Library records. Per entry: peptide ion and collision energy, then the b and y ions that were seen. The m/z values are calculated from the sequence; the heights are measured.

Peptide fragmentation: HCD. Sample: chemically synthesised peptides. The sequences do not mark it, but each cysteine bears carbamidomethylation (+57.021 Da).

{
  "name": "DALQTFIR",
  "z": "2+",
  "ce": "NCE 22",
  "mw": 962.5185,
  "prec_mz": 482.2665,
  "mz_values": [175.119, 187.071, 288.203, 300.155, 332.692, 389.235, 424.753, 428.214, 435.271, 529.262, 536.319, 664.378, 676.330, 777.462, 789.414],
  "intensity_values": [132, 400, 82, 382, 87, 599, 35, 104, 193, 54, 796, 999, 20, 299, 22],
  "assignment": ["y1", "b2", "y2", "b3", "y5++", "y6++", "y7++", "b4", "y3", "b5", "y4", "y5", "b6", "y6", "b7"]
}

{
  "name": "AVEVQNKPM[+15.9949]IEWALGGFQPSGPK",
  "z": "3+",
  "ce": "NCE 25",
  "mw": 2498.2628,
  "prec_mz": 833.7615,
  "mz_values": [171.113, 243.140, 244.166, 300.155, 301.187, 388.219, 399.224, 437.725, 485.272, 494.267, 507.258, 527.282, 529.785, 563.800, 613.330, 622.825, 628.321, 721.361, 756.879, 760.399, 769.420, 813.421, 817.406, 817.420, 841.932, 865.932, 870.443, 874.442, 929.980, 987.001, 987.526, 1013.508, 1051.030, 1056.533, 1058.563, 1100.565, 1126.593, 1165.086, 1244.642, 1255.635, 1373.685, 1441.714, 1512.752, 1730.857],
  "intensity_values": [157, 16, 22, 218, 30, 8, 104, 15, 251, 71, 20, 46, 14, 18, 67, 41, 172, 208, 352, 106, 40, 74, 308, 308, 38, 26, 22, 999, 40, 59, 463, 29, 99, 14, 180, 71, 38, 72, 91, 118, 19, 13, 31, 12],
  "assignment": ["b2", "y5++", "y2", "b3", "y3", "y4", "b4", "y9++", "y5", "y10++", "b9++", "b5", "y11++", "b10++", "y6", "y12++", "b11++", "b12++", "b13++", "y7", "b7", "b14++", "y15++", "y8", "b15++", "y16++", "b16++", "y9", "y17++", "y18++", "y10", "b9", "y19++", "b19++", "y11", "y20++", "b10", "y21++", "y12", "b11", "y13", "b12", "b13", "y16"]
}

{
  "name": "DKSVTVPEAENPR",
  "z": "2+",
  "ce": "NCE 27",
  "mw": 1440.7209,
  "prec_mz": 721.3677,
  "mz_values": [175.119, 244.129, 272.172, 331.161, 386.215, 406.698, 430.230, 456.233, 531.277, 586.294, 630.346, 663.854, 715.337, 727.398, 812.390, 856.441, 911.458, 1012.506, 1056.521, 1111.574, 1170.564, 1198.606],
  "intensity_values": [5, 141, 24, 75, 30, 12, 107, 3, 57, 44, 217, 53, 18, 4, 999, 5, 142, 284, 6, 79, 3, 133],
  "assignment": ["y1", "b2", "y2", "b3", "y3", "y7++", "b4", "y8++", "b5", "y5", "b6", "y12++", "y6", "b7", "y7", "b8", "y8", "y9", "b10", "y10", "b11", "y11"]
}

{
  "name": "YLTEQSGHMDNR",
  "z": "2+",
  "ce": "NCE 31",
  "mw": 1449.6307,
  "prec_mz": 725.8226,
  "mz_values": [289.162, 587.749, 644.291, 729.310, 816.342, 944.400, 1073.443, 1174.491],
  "intensity_values": [999, 629, 193, 224, 294, 242, 184, 661],
  "assignment": ["y2", "y10++", "y11++", "y6", "y7", "y8", "y9", "y10"]
}

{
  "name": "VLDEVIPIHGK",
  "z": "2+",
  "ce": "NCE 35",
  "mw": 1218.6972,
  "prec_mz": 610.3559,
  "mz_values": [147.113, 204.134, 213.160, 276.169, 328.187, 341.193, 454.277, 457.229, 551.330, 556.298, 664.414, 763.482, 892.525, 1007.552, 1120.636],
  "intensity_values": [145, 100, 312, 17, 174, 477, 39, 284, 999, 63, 271, 101, 79, 305, 32],
  "assignment": ["y1", "y2", "b2", "y5++", "b3", "y3", "y4", "b4", "y5", "b5", "y6", "y7", "y8", "y9", "y10"]
}

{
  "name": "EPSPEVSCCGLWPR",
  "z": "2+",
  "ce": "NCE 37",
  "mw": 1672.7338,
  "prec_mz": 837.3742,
  "mz_values": [175.119, 227.103, 272.172, 314.135, 411.187, 458.251, 571.335, 628.357, 680.810, 788.387, 948.418, 1035.450, 1134.518, 1263.561, 1360.614, 1447.646],
  "intensity_values": [128, 494, 434, 260, 26, 204, 49, 122, 18, 121, 242, 999, 496, 234, 290, 149],
  "assignment": ["y1", "b2", "y2", "b3", "b4", "y3", "y4", "y5", "y11++", "y6", "y7", "y8", "y9", "y10", "y11", "y12"]
}

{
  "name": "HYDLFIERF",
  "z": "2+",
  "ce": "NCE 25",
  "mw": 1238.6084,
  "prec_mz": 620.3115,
  "mz_values": [166.086, 301.130, 322.187, 416.156, 451.230, 529.241, 537.772, 551.782, 564.314, 676.309, 711.382, 789.393, 824.466, 918.436, 939.493, 1102.557],
  "intensity_values": [15, 584, 56, 146, 53, 115, 122, 13, 94, 67, 194, 44, 248, 52, 999, 678],
  "assignment": ["y1", "b2", "y2", "b3", "y3", "b4", "b8++", "y8++", "y4", "b5", "y5", "b6", "y6", "b7", "y7", "y8"]
}

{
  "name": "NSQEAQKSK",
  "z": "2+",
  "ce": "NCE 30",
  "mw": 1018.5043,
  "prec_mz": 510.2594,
  "mz_values": [147.113, 202.082, 234.145, 330.141, 362.240, 409.722, 453.238, 459.183, 490.298, 561.336, 690.378, 818.437, 873.406, 905.469],
  "intensity_values": [355, 399, 936, 271, 168, 230, 987, 148, 151, 735, 999, 658, 73, 165],
  "assignment": ["y1", "b2", "y2", "b3", "y3", "y7++", "y8++", "b4", "y4", "y5", "y6", "y7", "b8", "y8"]
}

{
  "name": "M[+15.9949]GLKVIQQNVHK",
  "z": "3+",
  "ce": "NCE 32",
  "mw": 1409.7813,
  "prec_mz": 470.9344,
  "mz_values": [147.113, 205.064, 284.172, 313.174, 318.148, 329.701, 377.204, 383.240, 393.731, 433.746, 446.243, 457.760, 483.280, 497.283, 514.781, 545.312, 547.327, 564.316, 603.870, 625.342, 632.380, 658.396, 753.400, 786.454, 866.484, 965.553, 1028.556, 1127.624],
  "intensity_values": [630, 202, 999, 41, 398, 32, 107, 280, 69, 181, 193, 57, 323, 629, 80, 788, 389, 75, 85, 882, 335, 396, 557, 130, 402, 255, 27, 35],
  "assignment": ["y1", "b2", "y2", "y5++", "b3", "b6++", "y6++", "y3", "b7++", "y7++", "b4", "b8++", "y8++", "y4", "b9++", "b5", "y9++", "b10++", "y10++", "y5", "y11++", "b6", "y6", "b7", "y7", "y8", "b9", "b10"]
}

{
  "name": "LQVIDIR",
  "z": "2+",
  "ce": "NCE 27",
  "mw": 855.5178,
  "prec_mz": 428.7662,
  "mz_values": [175.119, 242.150, 258.661, 288.203, 308.195, 341.218, 372.224, 403.230, 454.302, 516.314, 569.329, 615.382, 743.441],
  "intensity_values": [52, 501, 28, 715, 3, 66, 18, 103, 3, 255, 8, 999, 122],
  "assignment": ["y1", "b2", "y4++", "y2", "y5++", "b3", "y6++", "y3", "b4", "y4", "b5", "y5", "y6"]
}

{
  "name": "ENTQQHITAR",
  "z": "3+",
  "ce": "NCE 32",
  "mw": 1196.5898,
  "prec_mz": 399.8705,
  "mz_values": [175.119, 230.648, 244.093, 246.156, 299.177, 347.204, 363.206, 427.236, 460.288, 477.759, 534.781, 597.347, 725.405, 853.464],
  "intensity_values": [240, 23, 39, 197, 355, 999, 38, 28, 803, 149, 24, 406, 223, 29],
  "assignment": ["y1", "y4++", "b2", "y2", "y5++", "y3", "y6++", "y7++", "y4", "y8++", "y9++", "y5", "y6", "y7"]
}